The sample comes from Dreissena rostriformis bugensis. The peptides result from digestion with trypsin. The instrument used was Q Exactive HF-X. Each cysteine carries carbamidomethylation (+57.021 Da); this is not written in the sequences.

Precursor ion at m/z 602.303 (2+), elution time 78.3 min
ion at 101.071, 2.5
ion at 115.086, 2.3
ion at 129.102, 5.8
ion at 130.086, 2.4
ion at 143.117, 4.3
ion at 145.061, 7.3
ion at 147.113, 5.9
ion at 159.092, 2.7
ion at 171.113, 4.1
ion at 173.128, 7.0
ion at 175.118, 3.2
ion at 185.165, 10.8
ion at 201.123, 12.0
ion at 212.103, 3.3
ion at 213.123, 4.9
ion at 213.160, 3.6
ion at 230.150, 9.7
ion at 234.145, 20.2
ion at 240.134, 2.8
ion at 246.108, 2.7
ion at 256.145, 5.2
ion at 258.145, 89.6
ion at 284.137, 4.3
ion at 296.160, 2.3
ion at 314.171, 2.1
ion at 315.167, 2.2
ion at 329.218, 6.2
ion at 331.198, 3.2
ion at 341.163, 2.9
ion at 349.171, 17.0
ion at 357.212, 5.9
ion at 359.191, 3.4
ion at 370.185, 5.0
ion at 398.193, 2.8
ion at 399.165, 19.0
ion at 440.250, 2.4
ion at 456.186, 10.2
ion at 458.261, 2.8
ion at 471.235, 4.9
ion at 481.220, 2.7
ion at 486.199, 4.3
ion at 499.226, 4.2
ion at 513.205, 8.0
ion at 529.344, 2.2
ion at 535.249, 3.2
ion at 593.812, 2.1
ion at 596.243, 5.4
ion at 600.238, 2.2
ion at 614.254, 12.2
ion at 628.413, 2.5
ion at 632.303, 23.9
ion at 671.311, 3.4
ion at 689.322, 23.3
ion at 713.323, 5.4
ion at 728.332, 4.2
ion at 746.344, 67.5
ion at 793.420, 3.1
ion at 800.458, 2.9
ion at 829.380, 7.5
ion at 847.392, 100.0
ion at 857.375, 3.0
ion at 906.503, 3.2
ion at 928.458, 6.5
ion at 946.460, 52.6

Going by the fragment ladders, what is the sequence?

With m/z 602.303 and charge 2+, the precursor has a neutral mass of 1202.591 Da.

The y ladder begins at 19.018 (water plus a proton) and is read from the C-terminus:
y1 147.113: +128.095 = K
y2 234.145: +87.032 = S
y3 349.171: +115.026 = D
y4 535.249: +186.078 = W
y5 632.303: +97.054 = P
y6 689.322: +57.019 = G
y7 746.344: +57.022 = G
y8 847.392: +101.048 = T
y9 946.460: +99.068 = V
From the last y ion to the intact peptide (MH+): 257.14 = a gap consistent with E + K, or R + T

The b ions, taken from the N-terminus, build up from a proton (1.007):
b2 145.061: +144.054 = a gap consistent with G + S
b3 258.145: +113.084 = L/I
b4 357.212: +99.067 = V
b5 458.261: +101.049 = T

From these steps alone: <gap 144.054>LVTGGPWDSK. I and L are not distinguished.

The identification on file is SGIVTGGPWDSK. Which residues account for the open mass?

The gap of 144.054 is SG, calculated 144.053.
Its calculated mass is 1202.593 Da, and the precursor gives 1202.591.

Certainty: secure, 99%
Peaks accounted for:
  129.102 y1-H2O+
  130.086 y1-NH3+
  143.117 int(GI-CO)
  145.061 b2+
  147.113 y1+
  159.092 Imm-W
  171.113 int(GI)
  173.128 int(VT-CO)
  185.165 int(IV-CO)
  201.123 int(VT)
  212.103 int(GGP)
  213.160 int(IV)
  230.150 a3+
  234.145 y2+
  240.134 b3-H2O+
  256.145 int(PW-CO)
  258.145 b3+
  284.137 int(PW)
  315.167 int(VTGG)
  329.218 a4+
  349.171 y3+
  357.212 b4+
  399.165 int(PWD)
  440.250 b5-H2O+
  456.186 int(GPWD)
  458.261 b5+
  486.199 int(PWDS)
  535.249 y4+
  632.303 y5+
  671.311 y6-H2O+
  689.322 y6+
  728.332 y7-H2O+
  746.344 y7+
  829.380 y8-H2O+
  847.392 y8+
  928.458 y9-H2O+
  946.460 y9+